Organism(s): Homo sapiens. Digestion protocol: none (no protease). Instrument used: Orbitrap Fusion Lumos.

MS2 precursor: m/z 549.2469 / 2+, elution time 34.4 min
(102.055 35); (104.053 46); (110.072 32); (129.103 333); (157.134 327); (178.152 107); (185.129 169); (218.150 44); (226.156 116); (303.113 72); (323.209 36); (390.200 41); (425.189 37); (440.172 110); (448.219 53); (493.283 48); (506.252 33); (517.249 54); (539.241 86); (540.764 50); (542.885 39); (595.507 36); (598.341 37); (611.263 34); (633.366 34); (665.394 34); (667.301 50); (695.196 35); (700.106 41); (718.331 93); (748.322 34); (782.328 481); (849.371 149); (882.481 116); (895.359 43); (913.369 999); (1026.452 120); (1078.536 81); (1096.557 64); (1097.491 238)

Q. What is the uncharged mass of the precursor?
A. Taking the proton mass 1.00728 off the m/z and then multiplying by 2 gives 1096.479 Da.

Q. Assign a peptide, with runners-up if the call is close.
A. ALMDQVHHM[Oxidation] - secure, 98%

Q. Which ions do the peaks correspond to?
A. 913.369 = y7, 782.328 = y6, 157.134 = a2, 1097.491 = prec, 185.129 = b2, 849.371 = y7-64, 1026.452 = y8, 440.172 = y3, 718.331 = y6-64, 539.241 = y4, 303.113 = y2, 517.249 = prec-64^2, 667.301 = y5, 104.053 = M immonium, 895.359 = y7-18, 102.055 = y1-64, 110.072 = H immonium

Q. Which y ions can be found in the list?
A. y2, y3, y4, y5, y6, y7 and y8.